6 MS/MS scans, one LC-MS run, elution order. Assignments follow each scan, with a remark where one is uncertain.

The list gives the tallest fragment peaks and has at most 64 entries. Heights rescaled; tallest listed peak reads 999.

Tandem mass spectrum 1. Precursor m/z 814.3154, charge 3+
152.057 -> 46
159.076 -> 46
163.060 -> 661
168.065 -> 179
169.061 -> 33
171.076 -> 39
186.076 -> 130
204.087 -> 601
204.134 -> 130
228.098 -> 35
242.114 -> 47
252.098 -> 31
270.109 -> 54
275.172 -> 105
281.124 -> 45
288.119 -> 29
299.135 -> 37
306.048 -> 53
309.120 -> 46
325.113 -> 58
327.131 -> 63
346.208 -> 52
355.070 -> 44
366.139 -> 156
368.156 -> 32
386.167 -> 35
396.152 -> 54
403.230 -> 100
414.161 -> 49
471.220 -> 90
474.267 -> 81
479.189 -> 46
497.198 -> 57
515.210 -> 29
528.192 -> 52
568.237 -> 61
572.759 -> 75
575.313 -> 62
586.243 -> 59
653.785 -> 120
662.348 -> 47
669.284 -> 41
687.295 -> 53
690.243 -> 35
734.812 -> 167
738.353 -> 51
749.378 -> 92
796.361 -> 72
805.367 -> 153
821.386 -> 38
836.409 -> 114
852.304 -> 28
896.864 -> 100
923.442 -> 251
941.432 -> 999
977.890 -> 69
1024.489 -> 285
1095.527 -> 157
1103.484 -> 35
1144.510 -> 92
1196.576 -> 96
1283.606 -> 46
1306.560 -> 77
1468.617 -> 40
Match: MAS(ph)RKEGT(ph)GS(ph)TATSSSSTAGAAGK
Match confidence: 50%
Also possible: MAS(ph)RKEGTGS(ph)T(ph)ATSSSSTAGAAGK, probability 5%; something unlisted, probability 45%
Assigned peaks (top candidate): 1024.49 (y12) | 923.44 (y11) | 1095.53 (y13) | 204.13 (y2) | 836.41 (y10) | 275.17 (y3) | 403.23 (y5) | 1196.58 (y14) | 749.38 (y9) | 474.27 (y6) | 575.31 (y7) | 346.21 (y4) | 662.35 (y8)

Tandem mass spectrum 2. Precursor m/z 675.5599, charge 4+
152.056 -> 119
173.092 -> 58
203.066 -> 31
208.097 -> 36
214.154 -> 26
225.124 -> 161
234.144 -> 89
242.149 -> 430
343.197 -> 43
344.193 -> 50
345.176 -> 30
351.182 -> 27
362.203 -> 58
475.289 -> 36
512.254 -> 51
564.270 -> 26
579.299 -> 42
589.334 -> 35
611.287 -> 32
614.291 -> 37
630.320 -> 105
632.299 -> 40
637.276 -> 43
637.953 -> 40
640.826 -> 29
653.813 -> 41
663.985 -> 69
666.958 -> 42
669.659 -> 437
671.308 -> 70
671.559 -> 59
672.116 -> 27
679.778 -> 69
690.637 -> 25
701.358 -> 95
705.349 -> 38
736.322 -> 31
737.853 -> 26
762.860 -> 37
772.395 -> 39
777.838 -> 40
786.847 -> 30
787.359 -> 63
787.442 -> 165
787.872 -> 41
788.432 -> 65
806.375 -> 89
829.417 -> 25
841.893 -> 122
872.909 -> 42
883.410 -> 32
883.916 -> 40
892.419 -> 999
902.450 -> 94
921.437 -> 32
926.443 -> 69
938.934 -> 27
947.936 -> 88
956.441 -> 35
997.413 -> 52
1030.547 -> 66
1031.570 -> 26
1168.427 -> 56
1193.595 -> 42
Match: S(ph)RSHTSEGAHLDITPNSGAAGNSAGPK
Match confidence: 70%
Also possible: SRS(ph)HTSEGAHLDITPNSGAAGNSAGPK, probability 5%; something unlisted, probability 25%
Assigned peaks (top candidate): 630.32 (y7) | 701.36 (y8) | 671.31 (precursor-NH3^4) | 679.78 (b12^2) | 671.56 (precursor-NH3^4 M+1) | 666.96 (b19^3) | 777.84 (b14-H2O^2) | 772.40 (y9) | 736.32 (b13^2) | 786.85 (b14^2) | 351.18 (y8^2) | 564.27 (y13^2) | 737.85 (b14-H3PO4^2) | 690.64 (b20^3) | 829.42 (y10)

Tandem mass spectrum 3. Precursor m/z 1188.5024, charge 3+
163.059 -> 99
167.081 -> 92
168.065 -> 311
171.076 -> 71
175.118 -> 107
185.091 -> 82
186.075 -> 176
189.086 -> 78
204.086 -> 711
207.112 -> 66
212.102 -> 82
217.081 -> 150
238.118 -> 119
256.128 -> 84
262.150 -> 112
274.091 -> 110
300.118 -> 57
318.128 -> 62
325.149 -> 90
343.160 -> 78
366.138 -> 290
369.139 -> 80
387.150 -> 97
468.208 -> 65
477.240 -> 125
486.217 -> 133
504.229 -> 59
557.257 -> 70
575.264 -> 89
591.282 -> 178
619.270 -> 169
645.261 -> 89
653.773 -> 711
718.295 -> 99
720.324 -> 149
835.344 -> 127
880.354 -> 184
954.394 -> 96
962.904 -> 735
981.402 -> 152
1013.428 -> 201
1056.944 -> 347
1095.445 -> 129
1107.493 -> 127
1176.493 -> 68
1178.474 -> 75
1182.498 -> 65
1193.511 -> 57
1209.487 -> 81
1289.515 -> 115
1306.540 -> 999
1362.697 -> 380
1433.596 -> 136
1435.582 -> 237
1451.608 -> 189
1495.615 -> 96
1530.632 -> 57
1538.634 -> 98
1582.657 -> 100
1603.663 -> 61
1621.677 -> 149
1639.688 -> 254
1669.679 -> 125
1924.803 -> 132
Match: SETSVAN(deam)GSQSESSVSTPSASFEPNNTC(cam)ENSQSR
Match confidence: 95%
Monoisotopic mass: 3562.4874 Da | Share of listed intensity explained: 74% | Bonds covered: 21 of 33
Assigned peaks: 1306.54 (y11) | 962.90 (y17^2) | 653.77 (y11^2) | 1056.94 (y19^2) | 1639.69 (b17) | 1435.58 (y12) | 1013.43 (y18^2) | 1451.61 (b15) | 880.35 (y7) | 591.28 (y5) | 619.27 (PSASFE internal) | 981.40 (y8) | 217.08 (b2) | 720.32 (y6) | 1621.68 (b17-H2O) | 1433.60 (b15-H2O) | 486.22 (b5-H2O) | 1924.80 (y17) | 1095.45 (y9) | 835.34 (y14^2) | 477.24 (y4) | 1669.68 (y14) | 238.12 (PSA-H2O internal) | 1289.52 (y11-NH3) | 262.15 (y2) | 175.12 (y1) | 1582.66 (y13) | 718.30 (y12^2) | 1538.63 (b16) | 387.15 (b4-H2O) | 954.39 (y17-NH3^2) | 167.08 (PS-H2O internal) | 575.26 (b6) | 645.26 (y11-NH3^2) | 256.13 (PSA internal) | 185.09 (PS internal) | 212.10 (PN internal) | 1209.49 (y10) | 343.16 (VAN(deam)G internal) | 189.09 (a2) | 1178.47 (b12) | 557.26 (b6-H2O) | 1182.50 (precursor-H2O^3) | 318.13 (b3) | 504.23 (b5) | 1193.51 (y22^2) | 1530.63 (y29^2) | 300.12 (b3-H2O)

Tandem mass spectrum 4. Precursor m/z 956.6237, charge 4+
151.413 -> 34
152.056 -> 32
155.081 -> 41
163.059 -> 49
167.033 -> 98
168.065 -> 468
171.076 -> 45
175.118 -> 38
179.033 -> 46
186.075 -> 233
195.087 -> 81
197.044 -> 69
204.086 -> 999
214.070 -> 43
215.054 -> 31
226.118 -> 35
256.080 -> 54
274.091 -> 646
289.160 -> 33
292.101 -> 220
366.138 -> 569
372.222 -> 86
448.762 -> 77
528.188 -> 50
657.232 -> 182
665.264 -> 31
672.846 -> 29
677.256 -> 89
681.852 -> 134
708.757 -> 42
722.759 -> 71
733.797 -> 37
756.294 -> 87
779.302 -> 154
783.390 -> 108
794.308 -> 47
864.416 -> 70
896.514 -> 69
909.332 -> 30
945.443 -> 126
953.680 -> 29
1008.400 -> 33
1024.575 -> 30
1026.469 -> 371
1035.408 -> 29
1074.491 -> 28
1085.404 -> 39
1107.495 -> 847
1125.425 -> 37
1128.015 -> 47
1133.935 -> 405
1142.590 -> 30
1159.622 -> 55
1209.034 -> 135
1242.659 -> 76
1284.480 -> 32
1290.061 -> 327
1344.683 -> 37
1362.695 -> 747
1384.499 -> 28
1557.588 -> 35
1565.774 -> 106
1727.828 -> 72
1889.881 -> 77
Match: C(pyrocam)VHHGGSTFSC(cam)AC(cam)LPGYAGDGHQC(cam)TDVDEC(cam)SENR
Match confidence: 35%
Also possible: something unlisted, probability 65%
Assigned peaks: 1133.94 (y20^2) | 779.30 (b14^2) | 756.29 (y20^3) | 722.76 (b13^2) | 794.31 (y6) | 1085.40 (y19^2) | 175.12 (y1) | 1125.43 (y20-NH3^2) | 1557.59 (b14) | 289.16 (y2) | 1008.40 (y8) | 1284.48 (b12) | 665.26 (y5) | 909.33 (y7) | 1035.41 (b10-H2O) | 1384.50 (y11)

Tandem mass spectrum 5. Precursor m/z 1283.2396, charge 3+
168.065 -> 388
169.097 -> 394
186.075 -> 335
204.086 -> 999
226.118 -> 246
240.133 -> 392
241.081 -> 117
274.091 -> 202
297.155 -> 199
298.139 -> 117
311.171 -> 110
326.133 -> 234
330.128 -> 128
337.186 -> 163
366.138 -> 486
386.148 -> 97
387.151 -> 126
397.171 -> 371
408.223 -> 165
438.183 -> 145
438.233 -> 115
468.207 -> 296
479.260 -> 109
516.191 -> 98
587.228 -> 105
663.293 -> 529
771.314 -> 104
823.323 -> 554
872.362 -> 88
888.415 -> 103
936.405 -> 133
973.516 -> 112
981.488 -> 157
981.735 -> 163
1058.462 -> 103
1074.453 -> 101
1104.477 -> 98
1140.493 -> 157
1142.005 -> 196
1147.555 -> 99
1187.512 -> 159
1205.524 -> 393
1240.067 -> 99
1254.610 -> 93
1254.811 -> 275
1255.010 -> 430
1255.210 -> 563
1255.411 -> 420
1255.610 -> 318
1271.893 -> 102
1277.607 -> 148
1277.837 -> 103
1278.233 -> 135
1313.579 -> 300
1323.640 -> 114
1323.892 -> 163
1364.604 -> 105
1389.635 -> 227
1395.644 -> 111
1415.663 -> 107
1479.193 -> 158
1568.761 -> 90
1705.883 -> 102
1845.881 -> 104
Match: VGSQGSDLDSSATP(ox)INTVDVNNESSSEGFIC(cam)PQC(cam)MK via the M+1 peak
Match confidence: 50%
Also possible: something unlisted, probability 50%
Assigned peaks: 823.32 (y6) | 663.29 (y5) | 1205.52 (b13) | 226.12 (b3-H2O) | 1187.51 (b13-H2O) | 1140.49 (y9) | 438.18 (y3) | 936.41 (y7) | 1104.48 (b12)

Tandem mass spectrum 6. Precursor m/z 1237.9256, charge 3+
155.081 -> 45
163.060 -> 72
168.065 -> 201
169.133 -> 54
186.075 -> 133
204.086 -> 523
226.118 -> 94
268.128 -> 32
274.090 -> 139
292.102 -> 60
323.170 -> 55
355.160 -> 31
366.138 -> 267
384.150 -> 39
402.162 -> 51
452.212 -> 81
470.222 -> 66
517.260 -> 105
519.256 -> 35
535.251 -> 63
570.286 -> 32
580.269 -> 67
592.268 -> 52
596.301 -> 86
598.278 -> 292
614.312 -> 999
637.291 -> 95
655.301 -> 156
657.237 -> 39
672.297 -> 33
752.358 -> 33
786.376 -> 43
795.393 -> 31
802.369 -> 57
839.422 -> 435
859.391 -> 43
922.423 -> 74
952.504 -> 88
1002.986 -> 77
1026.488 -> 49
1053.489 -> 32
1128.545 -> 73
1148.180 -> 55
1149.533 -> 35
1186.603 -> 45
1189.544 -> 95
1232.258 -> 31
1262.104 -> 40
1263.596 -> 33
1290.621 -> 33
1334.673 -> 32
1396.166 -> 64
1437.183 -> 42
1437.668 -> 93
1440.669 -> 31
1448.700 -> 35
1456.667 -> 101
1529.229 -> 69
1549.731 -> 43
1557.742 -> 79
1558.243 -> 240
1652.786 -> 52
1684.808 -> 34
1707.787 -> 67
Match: TGDAGPVGPP(ox)GPP(ox)GPP(ox)GPPGPPSAGFDFSFLPQPP(ox)QEK
Match confidence: 30%
Also possible: something unlisted, probability 70%
Assigned peaks: 614.31 (y5) | 839.42 (y7) | 598.28 (b7) | 1558.24 (y31^2 M+1) | 655.30 (b8) | 517.26 (y4) | 1456.67 (b17) | 1189.54 (b14) | 637.29 (b8-H2O) | 226.12 (PQ internal) | 952.50 (y8) | 596.30 (y5-H2O) | 1557.74 (y31^2) | 1002.99 (y18^2) | 922.42 (b11) | 1128.55 (y21^2) | 1529.23 (y30^2) | 580.27 (b7-H2O) | 1707.79 (b20) | 535.25 (PP(ox)GPP(ox)G internal) | 323.17 (PQP internal) | 1652.79 (y14) | 402.16 (b5) | 155.08 (GP internal) | 1186.60 (y10) | 1262.10 (y24^2) | 384.15 (b5-H2O) | 519.26 (PP(ox)GPPG internal) | 1448.70 (y12) | 752.36 (b9) | 1290.62 (y25^2) | 268.13 (GPP(ox) internal) | 570.29 (a7)

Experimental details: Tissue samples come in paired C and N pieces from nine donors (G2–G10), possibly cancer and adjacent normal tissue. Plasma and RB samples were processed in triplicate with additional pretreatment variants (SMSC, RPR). Digestion protease: trypsin. MS/MS fragmentation: HCD.